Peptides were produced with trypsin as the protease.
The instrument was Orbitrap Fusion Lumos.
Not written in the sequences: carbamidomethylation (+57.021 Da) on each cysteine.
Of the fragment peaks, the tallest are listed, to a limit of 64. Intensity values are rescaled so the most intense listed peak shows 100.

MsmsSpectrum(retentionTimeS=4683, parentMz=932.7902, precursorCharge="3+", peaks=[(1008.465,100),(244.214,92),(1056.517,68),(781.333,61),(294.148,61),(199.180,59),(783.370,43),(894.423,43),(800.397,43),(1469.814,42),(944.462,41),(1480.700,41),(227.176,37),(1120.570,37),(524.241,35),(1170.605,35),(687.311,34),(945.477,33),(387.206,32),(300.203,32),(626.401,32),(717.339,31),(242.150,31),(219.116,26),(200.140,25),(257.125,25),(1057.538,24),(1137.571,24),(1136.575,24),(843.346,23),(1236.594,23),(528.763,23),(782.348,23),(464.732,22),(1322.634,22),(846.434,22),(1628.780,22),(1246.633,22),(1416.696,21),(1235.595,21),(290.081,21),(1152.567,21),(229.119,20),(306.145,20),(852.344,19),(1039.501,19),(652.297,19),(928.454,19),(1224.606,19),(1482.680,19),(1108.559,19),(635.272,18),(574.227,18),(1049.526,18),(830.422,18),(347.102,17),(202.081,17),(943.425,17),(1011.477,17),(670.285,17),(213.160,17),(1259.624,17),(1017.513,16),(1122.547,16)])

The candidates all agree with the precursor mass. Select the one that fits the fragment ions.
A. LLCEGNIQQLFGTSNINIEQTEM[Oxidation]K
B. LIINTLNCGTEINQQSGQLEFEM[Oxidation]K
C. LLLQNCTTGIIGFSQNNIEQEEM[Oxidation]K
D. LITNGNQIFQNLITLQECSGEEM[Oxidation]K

A = LLCEGNIQQLFGTSNINIEQTEM[Oxidation]K. Matched b and y ions stand at 15 for A, 2 for B, 2 for C and 3 for D.

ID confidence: 0.99
Fragment ions: 199.180 a2, 202.081 internal SN, 227.176 b2, 242.150 internal IQ, 257.125 internal QQ, 290.081 internal CE, 294.148 y2, 306.145 internal FGT, 347.102 internal CEG, 387.206 b3, 524.241 y4, 635.272 y5-NH3, 652.297 y5, 670.285 b6-NH3, 687.311 b6, 717.339 y6-CH4SO, 781.333 y6, 783.370 b7-NH3, 800.397 b7, 830.422 y7-CH4SO, 894.423 y7, 928.454 b8, 1008.465 y8, 1039.501 b9-NH3, 1056.517 b9, 1152.567 b10-NH3, 1235.595 y10, 1236.594 y10 isotope, 1322.634 y11, 1416.696 y13-CH4SO, 1480.700 y13